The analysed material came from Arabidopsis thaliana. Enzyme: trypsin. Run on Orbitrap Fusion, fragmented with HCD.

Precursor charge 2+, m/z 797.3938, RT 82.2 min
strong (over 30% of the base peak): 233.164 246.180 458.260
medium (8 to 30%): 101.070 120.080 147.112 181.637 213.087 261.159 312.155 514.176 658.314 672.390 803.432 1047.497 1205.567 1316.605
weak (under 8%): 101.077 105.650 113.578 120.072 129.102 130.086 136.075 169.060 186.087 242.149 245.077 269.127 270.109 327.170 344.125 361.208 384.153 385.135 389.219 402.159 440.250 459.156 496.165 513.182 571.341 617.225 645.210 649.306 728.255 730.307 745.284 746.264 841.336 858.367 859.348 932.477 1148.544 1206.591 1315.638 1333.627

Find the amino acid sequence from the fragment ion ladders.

For the precursor at m/z 797.3938 in charge state 2+, the neutral mass is 1592.773 Da.

In the y series, reading runs from the C-terminus and begins at water plus a proton (19.018):
y1 147.112: +128.094 = K
y2 246.180: +99.068 = V
y3 361.208: +115.028 = D
y4 458.260: +97.052 = P
y5 571.341: +113.081 = L/I
y6 672.390: +101.049 = T
y7 803.432: +131.042 = M
y8 932.477: +129.045 = E
y9 1047.497: +115.020 = D
y10 1148.544: +101.047 = T
y11 1205.567: +57.023 = G
y12 1333.627: +128.060 = Q
Last y -> MH+ (whole peptide): 260.15 = a gap that may be F + L/I (this step gives no order)

b ladder as read from the N-terminus, with a proton (1.007) as the base:
b2 261.159: +260.152 = a gap that may be F + L/I (this step gives no order)
b3 389.219: +128.060 = Q

Together the steps give {260.152}QGTDEMTLPDVK, with each open stretch written as its mass. Mass does not tell L from I, so L stands for either.

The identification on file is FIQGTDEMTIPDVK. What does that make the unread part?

260.152 = FI (calculated 260.152)
The whole peptide comes to 1592.776 Da, against 1592.773 measured.

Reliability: confident, 99%
Peak annotations: 101.070 is immonium Q | 120.080 is immonium F | 129.102 is y1-H2O | 130.086 is y1-NH3 | 147.112 is y1 | 186.087 is int QG | 213.087 is int PD | 233.164 is a2 | 242.149 is int IQ | 245.077 is int DE | 246.180 is y2 | 261.159 is b2 | 312.155 is int PDV | 361.208 is y3 | 389.219 is b3 | 402.159 is int QGTD | 440.250 is y4-H2O | 458.260 is y4 | 571.341 is y5 | 658.314 is y12-H2O²⁺ | 672.390 is y6 | 803.432 is y7 | 932.477 is y8 | 1047.497 is y9 | 1148.544 is y10 | 1205.567 is y11 | 1316.605 is y12-NH3 | 1333.627 is y12